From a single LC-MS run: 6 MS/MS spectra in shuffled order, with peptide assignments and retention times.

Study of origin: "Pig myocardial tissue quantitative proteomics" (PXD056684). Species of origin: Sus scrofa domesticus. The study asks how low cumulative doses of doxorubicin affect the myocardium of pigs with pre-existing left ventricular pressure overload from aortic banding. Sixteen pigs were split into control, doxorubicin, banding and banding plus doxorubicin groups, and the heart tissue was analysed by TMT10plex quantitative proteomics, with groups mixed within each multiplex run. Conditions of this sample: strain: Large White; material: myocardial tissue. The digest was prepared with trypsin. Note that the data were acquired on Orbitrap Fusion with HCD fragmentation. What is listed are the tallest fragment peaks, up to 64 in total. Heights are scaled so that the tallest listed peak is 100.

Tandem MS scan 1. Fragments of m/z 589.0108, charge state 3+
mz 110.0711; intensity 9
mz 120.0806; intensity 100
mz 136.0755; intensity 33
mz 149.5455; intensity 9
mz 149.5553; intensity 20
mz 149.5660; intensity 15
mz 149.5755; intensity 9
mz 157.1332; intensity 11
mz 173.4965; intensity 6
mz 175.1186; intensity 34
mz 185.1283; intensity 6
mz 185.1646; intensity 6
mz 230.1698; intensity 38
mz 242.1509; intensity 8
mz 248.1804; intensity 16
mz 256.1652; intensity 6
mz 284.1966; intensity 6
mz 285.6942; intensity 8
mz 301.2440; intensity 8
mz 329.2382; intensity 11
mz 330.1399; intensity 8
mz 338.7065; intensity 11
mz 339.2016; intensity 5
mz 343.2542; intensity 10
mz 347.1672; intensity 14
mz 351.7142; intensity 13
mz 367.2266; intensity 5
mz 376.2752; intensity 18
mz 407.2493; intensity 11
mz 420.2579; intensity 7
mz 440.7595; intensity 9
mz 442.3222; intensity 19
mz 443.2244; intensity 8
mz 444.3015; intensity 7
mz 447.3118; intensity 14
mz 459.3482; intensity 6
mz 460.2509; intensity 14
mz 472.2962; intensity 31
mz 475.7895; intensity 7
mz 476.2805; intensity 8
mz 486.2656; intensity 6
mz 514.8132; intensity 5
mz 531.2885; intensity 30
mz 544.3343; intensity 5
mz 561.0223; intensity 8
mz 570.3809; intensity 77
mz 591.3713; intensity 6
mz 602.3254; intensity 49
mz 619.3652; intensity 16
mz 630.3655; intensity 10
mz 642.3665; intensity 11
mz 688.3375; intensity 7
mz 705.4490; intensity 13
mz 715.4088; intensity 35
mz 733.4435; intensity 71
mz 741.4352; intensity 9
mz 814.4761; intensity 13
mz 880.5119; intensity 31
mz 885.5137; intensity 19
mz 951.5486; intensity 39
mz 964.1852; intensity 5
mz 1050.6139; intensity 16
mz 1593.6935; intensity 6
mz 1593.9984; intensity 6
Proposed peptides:
1) [+229.1629]-VIQYFAVIAAIGDR, 99%
Peak labels: 175.1186 y1 | 347.1672 y3 | 460.2509 y4 | 531.2885 y5 | 602.3254 y6 | 715.4088 y7 | 814.4761 y8 | 885.5137 y9 | 329.2382 b1 | 442.3222 b2 | 570.3809 b3 | 733.4435 b4 | 880.5119 b5 | 951.5486 b6 | 1050.6139 b7 | 330.1399 y3-NH3 | 443.2244 y4-NH3 | 301.2440 a1 | 705.4490 a4 | 157.1332 int(IA-CO) | 185.1283 int(IA) | 242.1509 int(IQ) | 256.1652 int(IAA) | 284.1966 int(AVI) | 120.0806 F immonium | 136.0755 Y immonium | 230.1698 tag ion
Retention time: 280.4 min

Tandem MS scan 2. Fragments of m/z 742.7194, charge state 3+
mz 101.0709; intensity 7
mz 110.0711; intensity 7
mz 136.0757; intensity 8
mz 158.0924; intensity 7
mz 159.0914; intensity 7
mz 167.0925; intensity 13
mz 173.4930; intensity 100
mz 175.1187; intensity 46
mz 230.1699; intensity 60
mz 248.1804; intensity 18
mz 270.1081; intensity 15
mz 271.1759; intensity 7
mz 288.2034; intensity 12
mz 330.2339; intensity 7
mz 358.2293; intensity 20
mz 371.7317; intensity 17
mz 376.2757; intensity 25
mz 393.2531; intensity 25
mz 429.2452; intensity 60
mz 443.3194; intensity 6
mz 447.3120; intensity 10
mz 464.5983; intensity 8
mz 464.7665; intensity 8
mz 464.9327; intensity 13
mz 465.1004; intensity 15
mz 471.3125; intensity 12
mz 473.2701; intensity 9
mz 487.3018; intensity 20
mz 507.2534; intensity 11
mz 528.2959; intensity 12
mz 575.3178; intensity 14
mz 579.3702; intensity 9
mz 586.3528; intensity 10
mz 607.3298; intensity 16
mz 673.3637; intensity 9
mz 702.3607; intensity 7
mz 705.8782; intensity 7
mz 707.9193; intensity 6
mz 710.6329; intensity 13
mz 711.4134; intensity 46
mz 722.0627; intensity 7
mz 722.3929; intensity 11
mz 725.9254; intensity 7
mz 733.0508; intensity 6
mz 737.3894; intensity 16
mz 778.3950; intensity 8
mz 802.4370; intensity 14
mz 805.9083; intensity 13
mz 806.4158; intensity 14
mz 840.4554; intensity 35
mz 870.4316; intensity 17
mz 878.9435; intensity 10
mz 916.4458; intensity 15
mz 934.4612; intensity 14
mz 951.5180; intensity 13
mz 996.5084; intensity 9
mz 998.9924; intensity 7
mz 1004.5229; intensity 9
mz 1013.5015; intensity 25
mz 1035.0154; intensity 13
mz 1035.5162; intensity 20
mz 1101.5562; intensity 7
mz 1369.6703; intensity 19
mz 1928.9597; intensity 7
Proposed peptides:
1) [+229.1629]-GWLRDPTASPGDAGEQAIR, 99%
Peak labels: 175.1187 y1 | 288.2034 y2 | 487.3018 y4 | 673.3637 y6 | 916.4458 y9 | 1013.5015 y10 | 507.2534 y10²⁺ | 1369.6703 y14 | 473.2701 b2 | 586.3528 b3 | 371.7317 b4²⁺ | 429.2452 b5²⁺ | 528.2959 b7²⁺ | 607.3298 b9²⁺ | 805.9083 b14²⁺ | 870.4316 b15²⁺ | 934.4612 b16²⁺ | 158.0924 y1-NH3 | 271.1759 y2-NH3 | 840.4554 b5-NH3 | 270.1081 int(PGD) | 101.0709 Q immonium | 159.0914 W immonium | 230.1699 tag ion | 806.4158 b14²⁺ M+1
Retention time: 81.9 min

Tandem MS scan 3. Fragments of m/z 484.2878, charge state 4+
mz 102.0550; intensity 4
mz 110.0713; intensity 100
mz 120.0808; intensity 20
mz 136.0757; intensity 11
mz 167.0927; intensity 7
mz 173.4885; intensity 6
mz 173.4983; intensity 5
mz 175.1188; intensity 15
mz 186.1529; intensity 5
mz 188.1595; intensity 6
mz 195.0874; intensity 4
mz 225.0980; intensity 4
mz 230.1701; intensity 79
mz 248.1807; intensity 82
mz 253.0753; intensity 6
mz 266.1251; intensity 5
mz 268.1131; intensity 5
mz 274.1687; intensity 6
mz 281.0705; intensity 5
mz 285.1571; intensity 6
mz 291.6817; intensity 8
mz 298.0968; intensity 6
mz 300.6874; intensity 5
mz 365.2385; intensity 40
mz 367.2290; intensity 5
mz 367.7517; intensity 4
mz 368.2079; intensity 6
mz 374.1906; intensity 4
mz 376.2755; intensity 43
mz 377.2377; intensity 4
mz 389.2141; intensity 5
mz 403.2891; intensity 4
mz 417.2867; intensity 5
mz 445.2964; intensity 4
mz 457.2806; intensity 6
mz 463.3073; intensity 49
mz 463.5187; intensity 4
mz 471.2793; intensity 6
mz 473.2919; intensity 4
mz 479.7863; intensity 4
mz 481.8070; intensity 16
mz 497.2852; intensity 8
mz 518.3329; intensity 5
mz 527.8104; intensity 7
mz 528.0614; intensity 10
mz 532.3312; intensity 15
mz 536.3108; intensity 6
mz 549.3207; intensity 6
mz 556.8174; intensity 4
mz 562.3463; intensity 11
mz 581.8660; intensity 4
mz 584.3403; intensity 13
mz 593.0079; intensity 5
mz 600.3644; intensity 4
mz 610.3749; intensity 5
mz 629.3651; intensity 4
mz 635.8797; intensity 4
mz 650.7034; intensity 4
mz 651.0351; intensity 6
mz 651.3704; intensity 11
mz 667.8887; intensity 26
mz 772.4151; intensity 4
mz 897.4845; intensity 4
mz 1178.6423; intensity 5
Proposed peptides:
1) [+229.1629]-FK[+229.1629]VETVGDHSK[+229.1629], 99%
Peak labels: 376.2755 y1 | 463.3073 y2 | 600.3644 y3 | 300.6874 y3²⁺ | 772.4151 y5 | 377.2377 b1 | 367.7517 b2²⁺ | 417.2867 b3²⁺ | 481.8070 b4²⁺ | 532.3312 b5²⁺ | 581.8660 b6²⁺ | 610.3749 b7²⁺ | 667.8887 b8²⁺ | 445.2964 y2-H2O | 291.6817 y3-H2O²⁺ | 473.2919 b4-NH3²⁺ | 479.7863 precursor-H2O⁴⁺ | 225.0980 int(HS) | 102.0550 E immonium | 110.0713 H immonium | 120.0808 F immonium | 230.1701 tag ion
Retention time: 48.2 min

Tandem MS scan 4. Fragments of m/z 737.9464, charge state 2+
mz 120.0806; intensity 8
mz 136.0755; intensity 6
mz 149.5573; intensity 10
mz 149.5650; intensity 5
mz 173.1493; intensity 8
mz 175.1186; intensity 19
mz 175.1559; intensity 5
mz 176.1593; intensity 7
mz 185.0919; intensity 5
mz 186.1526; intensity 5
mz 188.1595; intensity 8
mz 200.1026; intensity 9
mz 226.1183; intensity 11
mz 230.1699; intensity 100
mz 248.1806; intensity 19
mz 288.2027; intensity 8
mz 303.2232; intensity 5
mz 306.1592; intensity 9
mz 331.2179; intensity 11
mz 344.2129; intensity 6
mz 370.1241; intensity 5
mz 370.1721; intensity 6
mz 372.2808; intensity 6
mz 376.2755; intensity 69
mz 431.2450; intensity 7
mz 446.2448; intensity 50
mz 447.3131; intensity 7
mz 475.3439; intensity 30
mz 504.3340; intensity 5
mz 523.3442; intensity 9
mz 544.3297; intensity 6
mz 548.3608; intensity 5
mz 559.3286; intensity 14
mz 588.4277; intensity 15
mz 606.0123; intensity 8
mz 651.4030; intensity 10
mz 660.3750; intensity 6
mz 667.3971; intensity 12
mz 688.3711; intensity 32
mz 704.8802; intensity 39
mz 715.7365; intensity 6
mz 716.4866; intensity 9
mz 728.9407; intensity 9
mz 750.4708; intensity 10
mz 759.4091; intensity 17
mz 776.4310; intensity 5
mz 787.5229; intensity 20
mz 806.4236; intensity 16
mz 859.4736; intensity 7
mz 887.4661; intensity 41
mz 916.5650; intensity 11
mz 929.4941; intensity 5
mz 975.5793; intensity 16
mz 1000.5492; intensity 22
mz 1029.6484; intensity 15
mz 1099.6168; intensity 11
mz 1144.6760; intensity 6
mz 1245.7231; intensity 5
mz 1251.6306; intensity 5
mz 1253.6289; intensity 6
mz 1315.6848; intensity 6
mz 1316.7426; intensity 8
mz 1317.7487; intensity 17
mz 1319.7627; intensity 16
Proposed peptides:
1) [+229.1629]-TDLEAQIVK[+229.1629], 99%
Peak labels: 376.2755 y1 | 475.3439 y2 | 588.4277 y3 | 716.4866 y4 | 787.5229 y5 | 916.5650 y6 | 1029.6484 y7 | 1144.6760 y8 | 331.2179 b1 | 446.2448 b2 | 559.3286 b3 | 688.3711 b4 | 759.4091 b5 | 887.4661 b6 | 1000.5492 b7 | 1099.6168 b8 | 303.2232 a1 | 660.3750 a4 | 859.4736 a6 | 728.9407 precursor-H2O²⁺ | 200.1026 int(AQ) | 230.1699 tag ion
Likely also present: [+229.1629]-NSLFDYQK[+229.1629], charge 2, m/z 736.91; its peaks: 431.2450 b2 | 504.3340 y2 | 544.3297 b3 | 667.3971 y3 | 806.4236 b5 | 929.4941 y5
Retention time: 96.1 min

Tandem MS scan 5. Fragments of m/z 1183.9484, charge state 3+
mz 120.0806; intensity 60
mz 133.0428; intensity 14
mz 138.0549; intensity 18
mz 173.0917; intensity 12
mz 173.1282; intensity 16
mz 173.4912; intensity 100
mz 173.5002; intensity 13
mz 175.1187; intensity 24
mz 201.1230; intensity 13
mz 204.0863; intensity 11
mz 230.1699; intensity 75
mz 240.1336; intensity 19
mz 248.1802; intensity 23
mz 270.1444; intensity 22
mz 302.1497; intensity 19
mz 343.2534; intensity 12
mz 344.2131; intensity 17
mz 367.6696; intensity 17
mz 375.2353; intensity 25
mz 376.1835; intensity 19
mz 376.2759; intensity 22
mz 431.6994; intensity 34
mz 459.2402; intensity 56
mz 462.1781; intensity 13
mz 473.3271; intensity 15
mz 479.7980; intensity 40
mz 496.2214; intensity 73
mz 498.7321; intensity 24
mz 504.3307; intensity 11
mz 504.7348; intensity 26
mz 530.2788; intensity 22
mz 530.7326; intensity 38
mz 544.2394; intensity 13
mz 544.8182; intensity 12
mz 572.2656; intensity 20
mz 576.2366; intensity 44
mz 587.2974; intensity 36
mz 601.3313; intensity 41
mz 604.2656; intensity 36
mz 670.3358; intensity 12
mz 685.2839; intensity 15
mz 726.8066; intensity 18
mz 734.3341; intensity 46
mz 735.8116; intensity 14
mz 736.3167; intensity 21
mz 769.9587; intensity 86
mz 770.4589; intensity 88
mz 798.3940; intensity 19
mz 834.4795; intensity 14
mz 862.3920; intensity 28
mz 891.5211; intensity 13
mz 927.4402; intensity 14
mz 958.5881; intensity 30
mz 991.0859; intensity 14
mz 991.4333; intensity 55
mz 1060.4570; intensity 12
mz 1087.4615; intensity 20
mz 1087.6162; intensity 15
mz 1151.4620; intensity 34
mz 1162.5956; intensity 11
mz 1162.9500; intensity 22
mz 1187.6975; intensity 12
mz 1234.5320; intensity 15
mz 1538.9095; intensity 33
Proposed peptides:
1) [+229.1629]-NDAGM[+15.9949]QEC[+57.0215]FATVSILEPAAIVEK[+229.1629]PESIR, 99%
Peak labels: 175.1187 y1 | 375.2353 y3 | 601.3313 y5 | 958.5881 y6 | 479.7980 y6²⁺ | 1538.9095 y12 | 769.9587 y12²⁺ | 834.4795 y13²⁺ | 991.0859 y16²⁺ | 344.2131 b1 | 459.2402 b2 | 530.2788 b3 | 587.2974 b4 | 734.3341 b5 | 862.3920 b6 | 991.4333 b7 | 1151.4620 b8 | 670.3358 b5-CH4SO | 798.3940 b6-CH4SO | 927.4402 b7-CH4SO | 1087.4615 b8-CH4SO | 1234.5320 b9-CH4SO | 240.1336 int(PAA) | 120.0806 F immonium | 133.0428 C(cam) immonium | 230.1699 tag ion | 770.4589 y12²⁺ M+1
Retention time: 201.5 min

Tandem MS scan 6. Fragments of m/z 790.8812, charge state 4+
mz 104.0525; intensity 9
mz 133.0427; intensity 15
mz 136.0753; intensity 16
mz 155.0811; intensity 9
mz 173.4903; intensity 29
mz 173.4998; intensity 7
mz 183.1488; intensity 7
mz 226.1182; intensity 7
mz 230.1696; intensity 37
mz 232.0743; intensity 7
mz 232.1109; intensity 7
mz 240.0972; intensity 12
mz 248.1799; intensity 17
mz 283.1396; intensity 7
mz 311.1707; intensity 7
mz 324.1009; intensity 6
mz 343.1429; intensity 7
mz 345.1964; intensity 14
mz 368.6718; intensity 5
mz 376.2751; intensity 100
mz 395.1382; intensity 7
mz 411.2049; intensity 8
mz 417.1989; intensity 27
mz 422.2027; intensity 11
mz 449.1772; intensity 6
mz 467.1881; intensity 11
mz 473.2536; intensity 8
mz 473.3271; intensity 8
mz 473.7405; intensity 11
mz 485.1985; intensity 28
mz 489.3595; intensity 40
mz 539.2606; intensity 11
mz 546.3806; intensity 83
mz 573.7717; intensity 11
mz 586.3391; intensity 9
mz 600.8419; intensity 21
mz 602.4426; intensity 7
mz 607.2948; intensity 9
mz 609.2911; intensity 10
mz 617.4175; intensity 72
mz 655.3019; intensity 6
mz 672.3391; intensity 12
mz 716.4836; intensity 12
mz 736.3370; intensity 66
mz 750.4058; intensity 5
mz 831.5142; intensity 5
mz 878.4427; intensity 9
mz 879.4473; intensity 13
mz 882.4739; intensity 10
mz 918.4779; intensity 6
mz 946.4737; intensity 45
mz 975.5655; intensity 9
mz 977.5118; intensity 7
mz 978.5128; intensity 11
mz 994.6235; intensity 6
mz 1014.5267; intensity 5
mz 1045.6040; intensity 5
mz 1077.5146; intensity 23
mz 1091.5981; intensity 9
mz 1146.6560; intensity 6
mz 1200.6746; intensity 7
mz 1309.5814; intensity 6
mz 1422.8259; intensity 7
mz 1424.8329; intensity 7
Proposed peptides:
1) [+229.1629]-M[+15.9949]TEEPLMC[+57.0215]AYC[+57.0215]VTEPGAGSDVAGIK[+229.1629], 99%
Peak labels: 376.2751 y1 | 489.3595 y2 | 546.3806 y3 | 617.4175 y4 | 716.4836 y5 | 831.5142 y6 | 975.5655 y8 | 1200.6746 y11 | 600.8419 y11²⁺ | 607.2948 b3 | 736.3370 b4 | 946.4737 b6 | 1077.5146 b7 | 672.3391 b4-CH4SO | 882.4739 b6-CH4SO | 918.4779 a6 | 155.0811 int(PG) | 226.1182 int(PGA) | 232.0743 int(C[+57.0215]A) | 283.1396 int(PGAG) | 324.1009 int(YC[+57.0215]) | 395.1382 int(C[+57.0215]AY) | 485.1985 int(PGAGSD) | 104.0525 M immonium | 133.0427 C(cam) immonium | 136.0753 Y immonium | 230.1696 tag ion
Retention time: 171.8 min